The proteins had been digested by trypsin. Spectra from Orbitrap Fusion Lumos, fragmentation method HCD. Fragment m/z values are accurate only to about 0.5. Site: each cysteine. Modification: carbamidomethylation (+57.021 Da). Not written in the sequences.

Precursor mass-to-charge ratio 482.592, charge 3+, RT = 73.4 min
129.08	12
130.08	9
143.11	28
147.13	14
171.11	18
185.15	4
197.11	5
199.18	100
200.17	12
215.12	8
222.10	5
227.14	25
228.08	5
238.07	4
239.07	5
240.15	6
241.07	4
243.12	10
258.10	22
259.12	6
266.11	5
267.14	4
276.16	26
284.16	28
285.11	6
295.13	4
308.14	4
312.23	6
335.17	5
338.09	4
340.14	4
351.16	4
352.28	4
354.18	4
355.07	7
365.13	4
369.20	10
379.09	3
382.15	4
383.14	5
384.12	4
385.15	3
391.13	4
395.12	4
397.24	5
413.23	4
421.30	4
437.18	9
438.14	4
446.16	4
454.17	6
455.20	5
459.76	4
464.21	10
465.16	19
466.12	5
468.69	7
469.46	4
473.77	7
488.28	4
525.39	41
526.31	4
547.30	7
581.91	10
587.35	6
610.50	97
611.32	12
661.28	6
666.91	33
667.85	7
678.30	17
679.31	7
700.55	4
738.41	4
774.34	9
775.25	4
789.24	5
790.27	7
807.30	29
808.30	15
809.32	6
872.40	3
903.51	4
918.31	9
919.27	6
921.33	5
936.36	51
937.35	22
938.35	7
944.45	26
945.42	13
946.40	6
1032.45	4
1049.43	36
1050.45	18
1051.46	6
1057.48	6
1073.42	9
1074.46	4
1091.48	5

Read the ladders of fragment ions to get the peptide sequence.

From precursor m/z 482.592 and charge 3+, the neutral mass comes to 1444.754 Da.

y ions: C-terminus first, starting mass water plus a proton (19.018):
y1 147.13: +128.11 = K/Q
y2 276.16: +129.03 = E
y3 391.13: +114.97 = D
y4 547.30: +156.17 = R
y5 678.30: +131.00 = M
y6 807.30: +129.00 = E
y7 936.36: +129.06 = E
y8 1049.43: +113.07 = L/I
The whole peptide (MH+) lies 396.33 above the last y ion, matching a stretch of undetermined residues

From a start of one proton (1.007), the b ions read from the N-terminal end:
b2 227.14: +226.13 = a gap that fits E + P, or L/I + L/I (order open)
b3 284.16: +57.02 = G
b4 397.24: +113.08 = L/I

Putting the steps together: [gap 226.13]GLLEEMRDE(K/Q). This is not a full sequence. Any L could be I.

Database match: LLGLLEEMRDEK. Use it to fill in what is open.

226.13 = LL (calculated 226.168)
The peptide's calculated mass is 1444.760 Da.

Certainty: firm
Fragment annotation: 147.13 (y1), 276.16 (y2), 391.13 (y3), 547.30 (y4), 678.30 (y5), 807.30 (y6), 936.36 (y7), 468.69 (y7++), 1049.43 (y8), 525.39 (y8++), 581.91 (y9++), 610.50 (y10++), 666.91 (y11++), 227.14 (b2), 284.16 (b3), 397.24 (b4), 129.08 (y1-H2O), 258.10 (y2-H2O), 661.28 (y5-NH3), 266.11 (b3-H2O), 199.18 (a2), 679.31 (y5 M+1), 808.30 (y6 M+1), 937.35 (y7 M+1), 1050.45 (y8 M+1)